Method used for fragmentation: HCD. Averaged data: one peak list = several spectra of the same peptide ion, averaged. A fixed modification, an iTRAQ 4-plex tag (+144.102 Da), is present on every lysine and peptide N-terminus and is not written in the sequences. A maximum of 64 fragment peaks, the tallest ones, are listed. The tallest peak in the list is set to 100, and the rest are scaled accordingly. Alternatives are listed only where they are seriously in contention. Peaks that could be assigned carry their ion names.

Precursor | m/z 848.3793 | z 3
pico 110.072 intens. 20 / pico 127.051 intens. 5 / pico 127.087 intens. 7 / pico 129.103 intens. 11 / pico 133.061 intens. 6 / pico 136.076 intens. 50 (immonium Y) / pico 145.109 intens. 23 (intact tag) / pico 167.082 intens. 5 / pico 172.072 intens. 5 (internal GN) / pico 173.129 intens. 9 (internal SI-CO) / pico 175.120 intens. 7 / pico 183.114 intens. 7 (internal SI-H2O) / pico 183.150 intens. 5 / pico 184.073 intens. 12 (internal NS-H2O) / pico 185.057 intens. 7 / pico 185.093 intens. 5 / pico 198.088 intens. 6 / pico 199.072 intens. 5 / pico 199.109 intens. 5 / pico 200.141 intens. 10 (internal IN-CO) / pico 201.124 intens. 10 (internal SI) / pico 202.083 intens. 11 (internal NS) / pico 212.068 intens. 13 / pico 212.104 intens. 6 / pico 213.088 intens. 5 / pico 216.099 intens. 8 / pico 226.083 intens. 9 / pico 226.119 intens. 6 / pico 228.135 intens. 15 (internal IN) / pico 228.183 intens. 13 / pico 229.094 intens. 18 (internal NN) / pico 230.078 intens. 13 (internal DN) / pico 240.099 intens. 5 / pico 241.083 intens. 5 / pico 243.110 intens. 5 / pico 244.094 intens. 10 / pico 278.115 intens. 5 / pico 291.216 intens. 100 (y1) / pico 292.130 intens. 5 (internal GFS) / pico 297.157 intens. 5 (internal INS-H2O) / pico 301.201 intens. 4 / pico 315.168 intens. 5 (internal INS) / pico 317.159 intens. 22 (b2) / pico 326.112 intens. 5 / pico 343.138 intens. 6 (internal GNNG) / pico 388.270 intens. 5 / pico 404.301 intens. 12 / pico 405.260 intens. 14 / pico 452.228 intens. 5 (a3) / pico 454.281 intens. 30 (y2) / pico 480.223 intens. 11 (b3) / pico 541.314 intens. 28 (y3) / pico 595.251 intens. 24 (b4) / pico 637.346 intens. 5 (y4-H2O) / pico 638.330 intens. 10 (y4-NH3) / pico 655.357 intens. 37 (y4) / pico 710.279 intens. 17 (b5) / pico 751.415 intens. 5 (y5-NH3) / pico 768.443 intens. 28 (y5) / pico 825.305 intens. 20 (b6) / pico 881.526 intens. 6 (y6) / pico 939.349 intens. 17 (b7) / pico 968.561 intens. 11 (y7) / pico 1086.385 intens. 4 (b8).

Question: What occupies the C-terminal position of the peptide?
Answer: Lysine, symbol K.

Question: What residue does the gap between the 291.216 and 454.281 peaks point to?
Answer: A difference of 163.065 is observed; it matches tyrosine (Y), residue mass 163.063.

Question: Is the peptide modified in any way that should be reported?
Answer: Yes, the peptide is modified: oxidation on M8.

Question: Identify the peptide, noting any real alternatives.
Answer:
1. GDYDDDNM[+15.9949]GNNGFSIINSYK [99%]

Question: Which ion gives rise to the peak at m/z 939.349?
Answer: m/z 939.349 is due to b7, that is, the first 7 residues (GDYDDDN), charge 1+.

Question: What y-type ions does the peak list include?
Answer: y1, y2, y3, y4, y5, y6 and y7.